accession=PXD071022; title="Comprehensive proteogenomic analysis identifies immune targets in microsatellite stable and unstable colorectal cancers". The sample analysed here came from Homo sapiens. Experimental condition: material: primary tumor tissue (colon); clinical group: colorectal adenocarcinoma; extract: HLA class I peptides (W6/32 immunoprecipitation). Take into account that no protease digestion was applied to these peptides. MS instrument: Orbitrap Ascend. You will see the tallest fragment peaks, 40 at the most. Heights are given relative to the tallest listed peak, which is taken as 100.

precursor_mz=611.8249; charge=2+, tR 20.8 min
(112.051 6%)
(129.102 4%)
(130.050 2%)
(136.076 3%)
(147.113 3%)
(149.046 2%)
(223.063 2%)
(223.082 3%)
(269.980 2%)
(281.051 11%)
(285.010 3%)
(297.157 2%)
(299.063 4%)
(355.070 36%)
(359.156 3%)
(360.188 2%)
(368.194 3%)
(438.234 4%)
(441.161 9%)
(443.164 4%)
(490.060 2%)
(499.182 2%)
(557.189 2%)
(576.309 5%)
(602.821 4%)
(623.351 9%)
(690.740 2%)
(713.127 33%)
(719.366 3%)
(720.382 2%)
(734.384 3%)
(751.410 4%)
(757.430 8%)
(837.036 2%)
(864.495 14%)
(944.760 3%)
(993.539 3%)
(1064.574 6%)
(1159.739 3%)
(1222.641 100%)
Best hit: ASAELQGKYQK
Certainty: 99%
Formula: C53H87N15O18
Calculated monoisotopic mass: 1221.6354 Da
Mass error: -0.1 ppm
Backbone bonds with an ion: 8 of 10
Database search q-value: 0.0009
From protein: Protein phosphatase 1 regulatory subunit 21 (PPP1R21, Q6ZMI0)
Organism: Homo sapiens
Measured neutral mass: 1221.635 Da
Fragment matches: 129.102 [y1-H2O], 136.076 [immonium Y], 147.113 [y1], 359.156 [b4], 438.234 [y3], 576.309 [y10²⁺], 602.821 [prec-H2O²⁺], 623.351 [y5], 734.384 [y6-NH3], 751.410 [y6], 864.495 [y7], 993.539 [y8], 1064.574 [y9], 1222.641 [prec]